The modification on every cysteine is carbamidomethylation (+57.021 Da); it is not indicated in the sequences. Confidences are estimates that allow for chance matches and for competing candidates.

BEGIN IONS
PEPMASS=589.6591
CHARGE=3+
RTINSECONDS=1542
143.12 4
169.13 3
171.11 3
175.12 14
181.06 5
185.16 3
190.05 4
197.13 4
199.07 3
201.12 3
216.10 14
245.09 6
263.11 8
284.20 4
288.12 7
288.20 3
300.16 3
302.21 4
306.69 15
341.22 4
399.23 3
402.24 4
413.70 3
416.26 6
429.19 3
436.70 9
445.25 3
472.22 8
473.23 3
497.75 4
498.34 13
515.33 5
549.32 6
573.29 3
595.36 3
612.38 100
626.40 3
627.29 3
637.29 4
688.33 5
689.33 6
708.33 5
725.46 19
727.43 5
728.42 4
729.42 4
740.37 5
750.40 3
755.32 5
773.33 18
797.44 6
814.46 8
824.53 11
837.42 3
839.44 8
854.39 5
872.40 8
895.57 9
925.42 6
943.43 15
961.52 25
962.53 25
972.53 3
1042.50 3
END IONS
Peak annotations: 143.12 VA-CO internal, 169.13 PV-CO internal, 171.11 VA internal, 175.12 y1, 197.13 PV internal, 284.20 AVI internal, 288.12 TAD internal, 306.69 y5^2, 341.22 VLQ internal, 399.23 y3-NH3, 416.26 y3, 436.70 b8^2, 472.22 b9^2, 515.33 y4, 595.36 y5-NH3, 612.38 y5, 725.46 y6, 755.32 b7-H2O, 773.33 b7, 824.53 y7, 854.39 b8-H2O, 872.40 b8, 895.57 y8, 925.42 b9-H2O, 943.43 b9, 1042.50 b10
ID: (carb)-KEQTADGVAVIPVLQR, probability 0.90
Precursor mass error: -7.4 ppm | Intensity explained: 57% | Backbone bonds with an ion: 8 of 15 | Protein match: ADP-sugar pyrophosphatase (NUDT5, Q9UKK9) | Residues: 55-70 | Neutral mass: 1765.955 Da | Order not shown by the fragments: K1-G7, L14-Q15

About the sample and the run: Biological source: Homo sapiens. The sample: run type: fraction series; strain: Jurkat; material: cell lysate; extract: ubiquitinated peptides (COFRADIC enrichment); method: Q Exactive. The protein sample was treated with trypsin for digestion. The method of fragmentation was HCD.